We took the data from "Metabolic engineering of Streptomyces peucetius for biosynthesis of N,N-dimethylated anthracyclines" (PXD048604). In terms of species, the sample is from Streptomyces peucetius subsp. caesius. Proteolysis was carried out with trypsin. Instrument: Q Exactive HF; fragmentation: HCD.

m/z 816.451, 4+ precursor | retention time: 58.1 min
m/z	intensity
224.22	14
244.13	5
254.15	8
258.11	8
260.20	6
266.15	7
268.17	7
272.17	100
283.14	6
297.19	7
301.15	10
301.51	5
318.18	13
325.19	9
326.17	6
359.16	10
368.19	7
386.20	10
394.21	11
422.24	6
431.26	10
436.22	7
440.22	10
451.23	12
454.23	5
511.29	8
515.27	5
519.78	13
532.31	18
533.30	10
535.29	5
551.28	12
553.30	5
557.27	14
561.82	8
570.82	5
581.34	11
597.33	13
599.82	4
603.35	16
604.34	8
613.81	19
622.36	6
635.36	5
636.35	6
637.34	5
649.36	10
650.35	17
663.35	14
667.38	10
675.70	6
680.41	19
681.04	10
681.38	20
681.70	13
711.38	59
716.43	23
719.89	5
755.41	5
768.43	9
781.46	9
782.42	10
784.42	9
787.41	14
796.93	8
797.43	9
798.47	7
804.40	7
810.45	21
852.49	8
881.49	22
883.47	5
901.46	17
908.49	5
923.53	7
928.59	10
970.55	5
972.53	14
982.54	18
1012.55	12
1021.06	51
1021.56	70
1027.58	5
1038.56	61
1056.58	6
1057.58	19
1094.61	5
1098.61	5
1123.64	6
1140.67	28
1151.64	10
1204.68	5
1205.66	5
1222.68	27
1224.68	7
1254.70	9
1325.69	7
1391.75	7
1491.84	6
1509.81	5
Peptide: KQGPGLVTAADIAPPAGVEVHNPDLVLATLNGK
Confidence: firm, 99%
PTMs: none
Molecular formula: C145H240N40O45
Calculated mass: 3261.7721 Da
Matched intensity: 53%
Cleavages seen: 19 of 32
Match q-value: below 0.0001
Protein: DNA-directed RNA polymerase subunit alpha (rpoA, A0ABY6IA33)
Order not fixed by the main ion series: K1-L6, P15-V18, E19-V20, P23-D24, L25-V26, N31-K33
Ion assignments:
  318.18 y3 +NGK
  431.26 y4 +L
  532.31 y5 +T
  603.35 y6 +A
  716.43 y7 +L
  928.59 y9 +LV
  1140.67 y11 +PD
  1254.70 y12 +N
  1391.75 y13 +H
  810.45 y15++ +EV
  972.53 y19++
  1021.06 y20++ +P
  681.04 y20+++
  1056.58 y21++ +A
  581.34 b6
  680.41 b7 +V
  781.46 b8 +T
  852.49 b9 +A
  923.53 b10 +A
  1038.56 b11 +D
  519.78 b11++
  1151.64 b12 +I
  1222.68 b13 +A
  982.54 b30+++
  301.15 y3-NH3
  798.47 y8-NH3
  1123.64 y11-NH3
  1012.55 y20-NH3++
  394.21 b4-NH3
  451.23 b5-NH3
  1204.68 b13-H2O
  1205.66 b13-NH3
  244.13 internal TAA
  258.11 internal AAD
  266.15 internal APP
  268.17 internal PGL
  283.14 internal QGP
  325.19 internal GPGL
  326.17 internal PDL
  359.16 internal TAAD
  386.20 internal TLNG
  422.24 internal PPAGV
  440.22 internal NPDL
  454.23 internal PAGVE
  551.28 internal PPAGVE
  681.38 y20+++ isotope
  1021.56 y20++ isotope